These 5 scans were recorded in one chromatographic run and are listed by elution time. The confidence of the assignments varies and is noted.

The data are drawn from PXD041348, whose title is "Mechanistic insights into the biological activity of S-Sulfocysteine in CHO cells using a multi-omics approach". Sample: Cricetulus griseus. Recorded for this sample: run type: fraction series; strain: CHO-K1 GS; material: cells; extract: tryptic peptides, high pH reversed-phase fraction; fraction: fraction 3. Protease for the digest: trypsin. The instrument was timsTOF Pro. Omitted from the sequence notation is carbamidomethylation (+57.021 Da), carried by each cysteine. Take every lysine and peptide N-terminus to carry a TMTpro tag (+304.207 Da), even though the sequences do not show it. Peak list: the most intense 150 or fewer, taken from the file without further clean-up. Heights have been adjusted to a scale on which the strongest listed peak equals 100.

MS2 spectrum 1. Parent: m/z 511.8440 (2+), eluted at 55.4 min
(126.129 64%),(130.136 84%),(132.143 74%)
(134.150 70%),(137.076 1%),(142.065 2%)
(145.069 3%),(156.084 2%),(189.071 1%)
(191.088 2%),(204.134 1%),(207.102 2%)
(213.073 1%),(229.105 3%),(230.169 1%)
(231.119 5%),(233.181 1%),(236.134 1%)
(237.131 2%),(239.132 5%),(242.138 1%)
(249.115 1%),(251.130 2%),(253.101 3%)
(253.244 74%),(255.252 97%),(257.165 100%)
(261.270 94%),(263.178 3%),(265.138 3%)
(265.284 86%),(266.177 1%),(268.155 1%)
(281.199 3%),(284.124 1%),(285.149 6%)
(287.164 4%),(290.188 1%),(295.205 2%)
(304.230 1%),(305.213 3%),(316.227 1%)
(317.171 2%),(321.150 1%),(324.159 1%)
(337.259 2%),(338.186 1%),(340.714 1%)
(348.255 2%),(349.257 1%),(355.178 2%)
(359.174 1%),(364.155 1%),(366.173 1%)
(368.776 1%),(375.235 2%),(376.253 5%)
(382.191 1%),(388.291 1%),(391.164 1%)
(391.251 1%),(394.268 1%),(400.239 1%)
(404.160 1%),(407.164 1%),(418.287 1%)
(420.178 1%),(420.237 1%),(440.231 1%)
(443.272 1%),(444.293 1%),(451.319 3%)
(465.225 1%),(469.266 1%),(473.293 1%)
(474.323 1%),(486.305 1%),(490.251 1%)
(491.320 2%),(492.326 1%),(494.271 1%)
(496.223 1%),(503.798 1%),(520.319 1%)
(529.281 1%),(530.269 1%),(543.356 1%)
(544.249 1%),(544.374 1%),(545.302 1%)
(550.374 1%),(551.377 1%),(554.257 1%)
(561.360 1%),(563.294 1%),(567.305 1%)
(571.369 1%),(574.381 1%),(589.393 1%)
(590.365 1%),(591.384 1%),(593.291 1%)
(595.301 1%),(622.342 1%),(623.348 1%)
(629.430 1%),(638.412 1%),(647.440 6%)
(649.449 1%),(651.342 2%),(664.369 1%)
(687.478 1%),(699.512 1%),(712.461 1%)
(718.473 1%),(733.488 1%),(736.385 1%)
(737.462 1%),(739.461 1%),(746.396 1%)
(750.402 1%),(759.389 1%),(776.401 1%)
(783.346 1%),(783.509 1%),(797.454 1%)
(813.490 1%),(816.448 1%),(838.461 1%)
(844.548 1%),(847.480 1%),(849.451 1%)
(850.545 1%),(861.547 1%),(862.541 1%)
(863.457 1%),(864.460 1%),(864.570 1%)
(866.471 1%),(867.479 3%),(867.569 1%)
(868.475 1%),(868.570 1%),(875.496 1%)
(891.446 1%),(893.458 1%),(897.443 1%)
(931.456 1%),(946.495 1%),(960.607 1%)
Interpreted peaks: none
Peptide call: not identified

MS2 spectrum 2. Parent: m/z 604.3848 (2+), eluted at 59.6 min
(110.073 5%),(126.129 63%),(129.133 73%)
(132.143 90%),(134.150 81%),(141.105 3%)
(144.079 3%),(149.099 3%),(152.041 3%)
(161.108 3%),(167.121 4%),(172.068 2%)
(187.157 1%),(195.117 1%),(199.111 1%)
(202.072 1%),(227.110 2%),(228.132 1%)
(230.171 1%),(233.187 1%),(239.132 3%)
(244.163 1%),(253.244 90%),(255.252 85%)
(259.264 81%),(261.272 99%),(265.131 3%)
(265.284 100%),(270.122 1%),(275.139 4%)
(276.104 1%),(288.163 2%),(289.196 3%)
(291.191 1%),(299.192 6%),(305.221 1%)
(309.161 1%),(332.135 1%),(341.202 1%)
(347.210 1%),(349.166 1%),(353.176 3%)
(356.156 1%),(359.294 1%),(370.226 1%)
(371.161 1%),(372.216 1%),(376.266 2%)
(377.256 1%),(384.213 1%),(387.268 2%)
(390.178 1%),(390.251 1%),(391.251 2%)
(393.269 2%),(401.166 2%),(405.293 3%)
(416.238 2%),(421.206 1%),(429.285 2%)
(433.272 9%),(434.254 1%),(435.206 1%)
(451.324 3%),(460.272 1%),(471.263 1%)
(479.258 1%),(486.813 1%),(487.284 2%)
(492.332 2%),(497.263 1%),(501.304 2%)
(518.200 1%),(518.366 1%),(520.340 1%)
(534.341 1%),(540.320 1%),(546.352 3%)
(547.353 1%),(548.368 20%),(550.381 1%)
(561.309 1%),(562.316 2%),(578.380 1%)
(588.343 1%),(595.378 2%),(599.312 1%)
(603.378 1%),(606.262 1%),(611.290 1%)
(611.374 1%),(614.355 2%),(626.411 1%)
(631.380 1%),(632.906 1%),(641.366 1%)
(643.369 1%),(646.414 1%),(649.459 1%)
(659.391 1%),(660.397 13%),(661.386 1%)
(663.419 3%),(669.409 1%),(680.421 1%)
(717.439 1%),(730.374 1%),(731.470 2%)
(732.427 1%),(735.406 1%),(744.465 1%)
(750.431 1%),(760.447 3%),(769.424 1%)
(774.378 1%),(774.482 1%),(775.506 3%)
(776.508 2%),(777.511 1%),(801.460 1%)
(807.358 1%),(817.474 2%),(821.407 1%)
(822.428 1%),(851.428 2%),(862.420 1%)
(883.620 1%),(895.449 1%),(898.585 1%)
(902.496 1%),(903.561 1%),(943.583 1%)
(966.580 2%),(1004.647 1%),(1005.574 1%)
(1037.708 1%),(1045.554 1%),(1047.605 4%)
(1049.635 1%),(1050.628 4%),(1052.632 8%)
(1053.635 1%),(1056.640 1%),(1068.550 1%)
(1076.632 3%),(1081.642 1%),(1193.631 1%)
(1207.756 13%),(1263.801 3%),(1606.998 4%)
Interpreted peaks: none
Peptide call: no confident match

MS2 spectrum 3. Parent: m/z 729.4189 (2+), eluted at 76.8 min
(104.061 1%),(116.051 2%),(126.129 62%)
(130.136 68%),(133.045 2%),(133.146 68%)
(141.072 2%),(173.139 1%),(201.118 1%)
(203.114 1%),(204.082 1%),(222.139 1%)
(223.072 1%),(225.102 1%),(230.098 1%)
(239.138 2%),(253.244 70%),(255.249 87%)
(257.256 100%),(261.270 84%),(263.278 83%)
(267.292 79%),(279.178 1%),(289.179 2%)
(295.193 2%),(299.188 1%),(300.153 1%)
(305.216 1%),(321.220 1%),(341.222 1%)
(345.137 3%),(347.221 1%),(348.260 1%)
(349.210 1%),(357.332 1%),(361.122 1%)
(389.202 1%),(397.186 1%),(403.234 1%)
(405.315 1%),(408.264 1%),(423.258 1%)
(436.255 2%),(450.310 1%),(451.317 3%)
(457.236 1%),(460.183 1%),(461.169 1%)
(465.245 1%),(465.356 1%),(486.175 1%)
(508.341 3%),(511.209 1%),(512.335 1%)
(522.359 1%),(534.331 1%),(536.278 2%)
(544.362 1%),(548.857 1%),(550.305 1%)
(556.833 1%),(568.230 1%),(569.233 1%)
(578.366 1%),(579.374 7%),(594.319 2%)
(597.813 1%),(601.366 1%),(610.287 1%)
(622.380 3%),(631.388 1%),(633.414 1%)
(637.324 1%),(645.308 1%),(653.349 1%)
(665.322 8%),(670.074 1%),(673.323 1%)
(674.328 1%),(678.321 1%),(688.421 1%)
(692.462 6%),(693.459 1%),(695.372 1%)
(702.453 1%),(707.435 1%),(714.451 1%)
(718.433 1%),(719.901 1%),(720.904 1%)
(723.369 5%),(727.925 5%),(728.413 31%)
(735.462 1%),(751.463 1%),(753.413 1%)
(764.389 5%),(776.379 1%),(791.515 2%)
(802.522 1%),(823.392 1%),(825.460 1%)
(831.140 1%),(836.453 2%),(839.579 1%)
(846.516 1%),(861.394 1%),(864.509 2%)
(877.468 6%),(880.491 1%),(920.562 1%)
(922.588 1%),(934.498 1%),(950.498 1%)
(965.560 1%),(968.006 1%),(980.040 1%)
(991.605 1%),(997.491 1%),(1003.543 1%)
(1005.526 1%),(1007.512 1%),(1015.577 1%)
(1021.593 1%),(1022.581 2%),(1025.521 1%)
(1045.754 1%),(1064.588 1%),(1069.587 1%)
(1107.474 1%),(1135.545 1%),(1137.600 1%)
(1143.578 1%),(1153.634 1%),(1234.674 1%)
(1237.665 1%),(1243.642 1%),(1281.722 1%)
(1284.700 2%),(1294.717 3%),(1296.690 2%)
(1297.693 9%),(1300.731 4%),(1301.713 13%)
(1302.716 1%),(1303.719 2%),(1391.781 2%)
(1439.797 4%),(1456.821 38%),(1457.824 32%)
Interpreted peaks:
- y1, 451.32
- y2, 579.37
- y3, 692.46
- y6, 1022.58
- b1, 436.26
- b2, 550.31
- b3, 665.32
- b6, 1007.51
- a1, 408.26
- a3, 637.32
- p, 1457.82
- cleaved tag, 305.22
- tag reporter, 126.13
- tag reporter, 130.14
- tag reporter, 133.15
- y3 isotope, 693.46
Peptide call: MNDTLQK
Confidence: likely
Probable second peptide in the scan: CAEVIGAK (2+, m/z 728.43): y2 522.36, b2 536.28, b4 764.39, b6 934.50, y7 991.61, b7 1005.53

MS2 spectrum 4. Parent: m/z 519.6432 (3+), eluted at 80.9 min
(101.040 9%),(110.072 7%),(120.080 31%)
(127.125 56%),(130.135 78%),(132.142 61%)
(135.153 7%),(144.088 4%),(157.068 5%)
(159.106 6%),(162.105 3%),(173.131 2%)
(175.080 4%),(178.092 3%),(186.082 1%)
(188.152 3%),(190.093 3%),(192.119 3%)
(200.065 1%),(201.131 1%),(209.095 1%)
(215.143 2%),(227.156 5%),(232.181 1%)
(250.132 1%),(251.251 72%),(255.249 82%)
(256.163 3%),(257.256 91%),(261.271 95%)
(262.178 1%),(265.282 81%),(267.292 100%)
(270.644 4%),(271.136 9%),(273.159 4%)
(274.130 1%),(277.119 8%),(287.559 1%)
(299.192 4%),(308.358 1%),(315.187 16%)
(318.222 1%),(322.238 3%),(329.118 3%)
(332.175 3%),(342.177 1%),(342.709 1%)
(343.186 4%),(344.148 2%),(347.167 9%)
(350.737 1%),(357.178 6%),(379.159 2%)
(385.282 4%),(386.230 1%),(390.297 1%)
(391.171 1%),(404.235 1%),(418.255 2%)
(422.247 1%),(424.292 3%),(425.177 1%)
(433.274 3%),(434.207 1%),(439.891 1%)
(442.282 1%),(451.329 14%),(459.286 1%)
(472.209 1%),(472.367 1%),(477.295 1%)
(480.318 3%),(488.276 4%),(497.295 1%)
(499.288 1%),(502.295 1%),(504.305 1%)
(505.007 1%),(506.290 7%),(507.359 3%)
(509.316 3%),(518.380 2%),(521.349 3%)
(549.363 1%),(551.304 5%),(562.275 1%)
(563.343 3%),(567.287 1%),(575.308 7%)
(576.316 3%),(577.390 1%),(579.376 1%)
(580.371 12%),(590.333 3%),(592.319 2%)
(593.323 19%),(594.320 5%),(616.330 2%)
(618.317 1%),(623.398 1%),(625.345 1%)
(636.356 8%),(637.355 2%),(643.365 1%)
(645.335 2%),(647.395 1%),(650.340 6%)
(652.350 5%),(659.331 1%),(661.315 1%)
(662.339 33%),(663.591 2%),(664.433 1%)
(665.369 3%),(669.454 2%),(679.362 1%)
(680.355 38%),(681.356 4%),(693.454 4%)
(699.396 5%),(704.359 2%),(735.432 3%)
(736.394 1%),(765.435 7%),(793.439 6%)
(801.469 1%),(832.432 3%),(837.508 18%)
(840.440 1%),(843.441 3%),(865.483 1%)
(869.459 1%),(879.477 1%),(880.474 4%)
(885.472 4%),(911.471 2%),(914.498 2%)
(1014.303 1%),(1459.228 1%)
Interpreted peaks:
- y3, 693.45
- b2, 506.29
- b3, 593.32
- b4, 680.36
- b5, 793.44
- y2-17, 563.34
- b2-18, 488.28
- b3-18, 575.31
- b4-18, 662.34
- tag reporter, 127.13
- tag reporter, 130.14
- tag reporter, 132.14
- tag reporter, 135.15
- b3-18 isotope, 576.32
- b4 isotope, 681.36
Peptide call: NSSSLALEK
Confidence: probable
Theoretical neutral mass: 1555.9067 Da

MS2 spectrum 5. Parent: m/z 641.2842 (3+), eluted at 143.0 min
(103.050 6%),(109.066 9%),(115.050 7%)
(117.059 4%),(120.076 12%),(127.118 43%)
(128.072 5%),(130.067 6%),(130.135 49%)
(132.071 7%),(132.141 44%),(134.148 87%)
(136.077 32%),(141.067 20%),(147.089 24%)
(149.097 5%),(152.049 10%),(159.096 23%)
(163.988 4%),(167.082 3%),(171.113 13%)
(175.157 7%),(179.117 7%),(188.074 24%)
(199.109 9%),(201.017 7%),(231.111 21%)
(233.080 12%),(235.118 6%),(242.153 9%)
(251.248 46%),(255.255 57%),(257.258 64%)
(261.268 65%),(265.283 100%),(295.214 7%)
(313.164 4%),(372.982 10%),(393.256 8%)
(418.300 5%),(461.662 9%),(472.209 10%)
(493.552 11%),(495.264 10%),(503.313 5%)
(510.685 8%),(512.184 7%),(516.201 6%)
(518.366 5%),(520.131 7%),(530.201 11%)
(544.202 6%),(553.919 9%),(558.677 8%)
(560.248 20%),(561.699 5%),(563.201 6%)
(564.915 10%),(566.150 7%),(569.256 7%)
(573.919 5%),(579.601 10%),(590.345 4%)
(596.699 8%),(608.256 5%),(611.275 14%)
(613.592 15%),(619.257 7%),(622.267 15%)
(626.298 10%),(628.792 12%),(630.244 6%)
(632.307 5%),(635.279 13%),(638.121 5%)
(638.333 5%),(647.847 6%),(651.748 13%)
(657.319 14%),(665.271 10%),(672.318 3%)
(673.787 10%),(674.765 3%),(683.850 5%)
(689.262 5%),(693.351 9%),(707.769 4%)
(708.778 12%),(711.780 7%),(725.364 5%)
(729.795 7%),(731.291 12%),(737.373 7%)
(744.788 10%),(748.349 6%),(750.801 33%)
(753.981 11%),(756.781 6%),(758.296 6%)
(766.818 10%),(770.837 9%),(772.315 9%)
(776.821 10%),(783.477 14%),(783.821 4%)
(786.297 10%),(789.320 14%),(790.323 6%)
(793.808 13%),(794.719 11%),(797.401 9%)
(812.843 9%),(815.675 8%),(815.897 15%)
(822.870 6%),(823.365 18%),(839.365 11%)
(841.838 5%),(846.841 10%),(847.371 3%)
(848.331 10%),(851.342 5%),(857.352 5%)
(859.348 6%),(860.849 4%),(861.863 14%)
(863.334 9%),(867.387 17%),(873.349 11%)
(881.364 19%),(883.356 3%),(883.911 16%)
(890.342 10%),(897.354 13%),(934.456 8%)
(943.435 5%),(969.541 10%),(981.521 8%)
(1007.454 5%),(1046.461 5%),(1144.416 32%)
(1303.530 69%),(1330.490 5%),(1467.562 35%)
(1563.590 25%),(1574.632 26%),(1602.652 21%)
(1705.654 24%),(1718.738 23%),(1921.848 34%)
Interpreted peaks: none
Peptide call: unassigned